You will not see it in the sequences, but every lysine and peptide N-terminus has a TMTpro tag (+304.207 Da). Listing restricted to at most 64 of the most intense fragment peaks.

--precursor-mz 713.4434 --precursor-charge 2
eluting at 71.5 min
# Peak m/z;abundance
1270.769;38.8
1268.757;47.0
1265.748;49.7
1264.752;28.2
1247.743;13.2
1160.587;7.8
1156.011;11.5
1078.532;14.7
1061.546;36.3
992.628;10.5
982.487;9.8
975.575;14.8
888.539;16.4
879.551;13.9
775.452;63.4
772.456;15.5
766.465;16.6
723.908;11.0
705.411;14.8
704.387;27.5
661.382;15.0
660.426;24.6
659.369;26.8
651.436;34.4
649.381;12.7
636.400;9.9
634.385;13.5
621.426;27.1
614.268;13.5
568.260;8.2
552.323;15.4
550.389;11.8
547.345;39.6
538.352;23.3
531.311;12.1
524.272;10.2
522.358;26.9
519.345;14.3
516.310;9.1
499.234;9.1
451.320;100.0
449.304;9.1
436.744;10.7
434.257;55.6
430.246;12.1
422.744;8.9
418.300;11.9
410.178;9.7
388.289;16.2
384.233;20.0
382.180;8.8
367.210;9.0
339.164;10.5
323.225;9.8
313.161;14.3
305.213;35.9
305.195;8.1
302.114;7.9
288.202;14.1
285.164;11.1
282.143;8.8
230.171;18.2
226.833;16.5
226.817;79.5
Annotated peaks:
305.213: intact tag
434.257: b1
451.320: y1
519.345: a2
538.352: y2
547.345: b2
651.436: y3
660.426: b3
766.465: y4
775.452: b4
879.551: y5
888.539: b5
975.575: b6
992.628: y6
Candidate peptides:
#1 EILDLSK (0.60)
#2 EIIDLSK (0.35)
The I/L forms fit the peaks equally well.
Neutral mass: 1424.872 Da

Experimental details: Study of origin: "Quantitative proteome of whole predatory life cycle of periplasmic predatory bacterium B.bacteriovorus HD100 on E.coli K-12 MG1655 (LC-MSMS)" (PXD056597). The sample derives from Bdellovibrio bacteriovorus HD100. Conditions of this sample: strain: HD100 and K-12 MG1655; material: cell pellet; genotype: wild type; medium: Ca/HEPES buffer. enzyme=trypsin. Source instrument: Orbitrap Fusion Lumos.